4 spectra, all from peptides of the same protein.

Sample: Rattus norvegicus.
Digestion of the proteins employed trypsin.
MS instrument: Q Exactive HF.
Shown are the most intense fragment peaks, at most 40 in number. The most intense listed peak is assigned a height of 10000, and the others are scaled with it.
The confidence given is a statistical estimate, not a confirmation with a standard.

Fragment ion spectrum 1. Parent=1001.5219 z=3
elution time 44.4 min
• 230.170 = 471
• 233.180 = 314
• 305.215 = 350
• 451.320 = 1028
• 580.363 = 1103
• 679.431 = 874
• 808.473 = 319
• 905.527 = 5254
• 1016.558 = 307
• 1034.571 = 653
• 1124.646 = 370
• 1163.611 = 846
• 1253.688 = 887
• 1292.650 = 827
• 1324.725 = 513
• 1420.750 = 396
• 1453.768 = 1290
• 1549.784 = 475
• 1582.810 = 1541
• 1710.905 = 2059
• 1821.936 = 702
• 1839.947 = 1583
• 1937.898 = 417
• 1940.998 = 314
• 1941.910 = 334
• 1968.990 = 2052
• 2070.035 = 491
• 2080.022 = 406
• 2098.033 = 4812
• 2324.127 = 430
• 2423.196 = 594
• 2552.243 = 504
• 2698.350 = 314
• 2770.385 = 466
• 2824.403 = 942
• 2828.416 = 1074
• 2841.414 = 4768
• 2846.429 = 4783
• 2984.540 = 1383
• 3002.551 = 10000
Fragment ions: 305.215 (cleaved tag), 451.320 (y1), 580.363 (y2), 679.431 (y3), 808.473 (y4), 905.527 (y5), 1016.558 (y6-18), 1034.571 (y6), 1163.611 (y7), 1292.650 (y8), 1710.905 (b9), 1821.936 (b10-18), 1839.947 (b10), 1940.998 (a11), 1968.990 (b11), 2070.035 (a12), 2080.022 (b12-18), 2098.033 (b12), 2324.127 (b14), 2423.196 (b15), 2552.243 (b16), 3002.551 (p)
Ranked matches:
1. EEK[TMTpro]EEAEEK[TMTpro]EEEPEVEK[TMTpro]: 99%

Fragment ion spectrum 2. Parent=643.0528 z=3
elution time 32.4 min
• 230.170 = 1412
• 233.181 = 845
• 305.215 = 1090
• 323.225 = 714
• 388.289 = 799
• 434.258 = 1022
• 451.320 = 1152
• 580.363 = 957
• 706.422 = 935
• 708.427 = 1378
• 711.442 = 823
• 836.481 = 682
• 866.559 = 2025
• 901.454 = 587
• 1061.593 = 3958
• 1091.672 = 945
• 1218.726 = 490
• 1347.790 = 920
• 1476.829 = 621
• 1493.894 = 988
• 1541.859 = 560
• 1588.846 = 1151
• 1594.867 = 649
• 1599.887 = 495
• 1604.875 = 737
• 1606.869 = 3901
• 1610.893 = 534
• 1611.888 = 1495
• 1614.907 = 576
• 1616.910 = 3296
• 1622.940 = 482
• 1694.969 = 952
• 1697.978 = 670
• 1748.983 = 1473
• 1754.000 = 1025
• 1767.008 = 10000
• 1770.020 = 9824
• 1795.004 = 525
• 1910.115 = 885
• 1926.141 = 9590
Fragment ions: 305.215 (cleaved tag), 434.258 (b1), 451.320 (y1), 580.363 (y2), 708.427 (y3), 836.481 (y4), 866.559 (b2), 1061.593 (y6), 1091.672 (b4), 1347.790 (b6), 1476.829 (b7), 1493.894 (y7)
Ranked matches:
1. [TMTpro]-EK[TMTpro]PQQQEK[TMTpro]: 99%

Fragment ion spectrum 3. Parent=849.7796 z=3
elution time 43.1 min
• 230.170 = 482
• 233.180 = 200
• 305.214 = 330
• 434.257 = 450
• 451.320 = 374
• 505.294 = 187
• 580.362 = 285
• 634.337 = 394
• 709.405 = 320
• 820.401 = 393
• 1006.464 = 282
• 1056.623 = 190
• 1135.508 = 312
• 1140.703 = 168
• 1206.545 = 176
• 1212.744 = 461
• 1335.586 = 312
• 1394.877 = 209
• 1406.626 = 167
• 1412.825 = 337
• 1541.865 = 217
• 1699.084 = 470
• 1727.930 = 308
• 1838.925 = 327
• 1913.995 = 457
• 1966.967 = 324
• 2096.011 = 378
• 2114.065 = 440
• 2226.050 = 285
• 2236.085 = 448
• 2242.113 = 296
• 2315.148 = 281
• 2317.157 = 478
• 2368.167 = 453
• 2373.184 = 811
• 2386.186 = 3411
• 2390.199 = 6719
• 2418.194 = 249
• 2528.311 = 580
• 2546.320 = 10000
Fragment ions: 305.214 (cleaved tag), 434.257 (b1), 451.320 (y1), 505.294 (b2), 580.362 (y2), 634.337 (b3), 709.405 (y3), 820.401 (b5), 1006.464 (b7), 1135.508 (b8), 1206.545 (b9), 1212.744 (y5), 1335.586 (b10), 1406.626 (b11), 1412.825 (y7), 1541.865 (y8), 1727.930 (y10), 1838.925 (b12), 1913.995 (y12), 2114.065 (y14)
Ranked matches:
1. [TMTpro]-EAEGEGEEAEAK[TMTpro]EEK[TMTpro]: 99%

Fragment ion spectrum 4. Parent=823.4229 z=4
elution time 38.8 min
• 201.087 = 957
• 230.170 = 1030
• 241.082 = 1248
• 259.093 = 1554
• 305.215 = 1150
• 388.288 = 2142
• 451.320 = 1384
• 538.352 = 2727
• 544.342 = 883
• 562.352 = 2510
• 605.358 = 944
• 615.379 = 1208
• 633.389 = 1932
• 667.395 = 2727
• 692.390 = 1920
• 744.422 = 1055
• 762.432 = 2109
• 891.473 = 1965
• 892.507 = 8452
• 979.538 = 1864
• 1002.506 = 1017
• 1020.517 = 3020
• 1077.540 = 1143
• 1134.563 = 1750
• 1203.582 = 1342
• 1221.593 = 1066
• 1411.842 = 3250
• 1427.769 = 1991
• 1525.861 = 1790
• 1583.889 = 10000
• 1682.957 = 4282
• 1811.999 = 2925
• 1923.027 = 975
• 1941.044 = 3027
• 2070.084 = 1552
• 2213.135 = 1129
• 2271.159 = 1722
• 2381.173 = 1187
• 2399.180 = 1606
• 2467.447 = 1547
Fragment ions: 201.087 (int(AE)), 241.082 (int(EE-18)), 259.093 (int(EE)), 305.215 (cleaved tag), 451.320 (y1), 538.352 (y2), 544.342 (b2-18), 562.352 (b2), 605.358 (int(GDK[TMTpro])), 615.379 (b3-18), 633.389 (b3), 667.395 (y3), 692.390 (int(GDK[TMTpro]S)), 744.422 (b4-18), 762.432 (b4), 891.473 (b5), 892.507 (y5), 979.538 (y6), 1002.506 (b6-18), 1020.517 (b6), 1077.540 (b7), 1134.563 (b8), 1203.582 (b9-18), 1221.593 (b9), 1411.842 (y7), 1583.889 (y9), 1682.957 (y10), 1811.999 (y11), 1923.027 (y12-18), 1941.044 (y12), 2070.084 (y13), 2271.159 (y16), 2381.173 (b17-18), 2399.180 (b17)
Ranked matches:
1. EK[TMTpro]AEEEGGSEEEVGDK[TMTpro]SPQESK[TMTpro]: 99%

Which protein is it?
Neurofilament medium polypeptide (Nefm, P12839).

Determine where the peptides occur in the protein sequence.
EEKEEAEEKEEEPEVEK (486-502), EAEGEGEEAEAKEEK (565-579), EKPQQQEK (695-702), EKAEEEGGSEEEVGDKSPQESK (705-726).

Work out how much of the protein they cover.
7% (62 of 846 residues).